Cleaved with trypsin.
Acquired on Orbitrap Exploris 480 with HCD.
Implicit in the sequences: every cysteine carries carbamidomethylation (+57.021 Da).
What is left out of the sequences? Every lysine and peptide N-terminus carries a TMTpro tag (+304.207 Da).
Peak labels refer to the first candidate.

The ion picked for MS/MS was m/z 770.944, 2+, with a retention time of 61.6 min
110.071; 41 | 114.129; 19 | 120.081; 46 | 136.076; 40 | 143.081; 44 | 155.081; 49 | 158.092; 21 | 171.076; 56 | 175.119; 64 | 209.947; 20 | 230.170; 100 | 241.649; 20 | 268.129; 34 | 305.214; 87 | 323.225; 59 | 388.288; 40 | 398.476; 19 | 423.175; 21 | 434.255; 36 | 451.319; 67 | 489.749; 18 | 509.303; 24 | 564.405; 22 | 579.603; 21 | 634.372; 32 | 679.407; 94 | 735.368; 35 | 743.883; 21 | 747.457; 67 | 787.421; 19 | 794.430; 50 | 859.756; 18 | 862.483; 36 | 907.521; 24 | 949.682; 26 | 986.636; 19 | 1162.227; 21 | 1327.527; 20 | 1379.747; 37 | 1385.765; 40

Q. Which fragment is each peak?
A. 451.32 = y1 +K; 679.41 = y4 +GGN; 794.43 = y5 +D; 907.52 = y6 +L; 434.26 = b1 +E; 634.37 = b3 +SL; 747.46 = b4 +L; 862.48 = b5 +D; 305.21 = whole tag

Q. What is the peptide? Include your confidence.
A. ESLLDGGNK
Match confidence: 98%

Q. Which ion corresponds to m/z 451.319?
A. m/z 451.319 is y1: the last residue (K), charge 1+.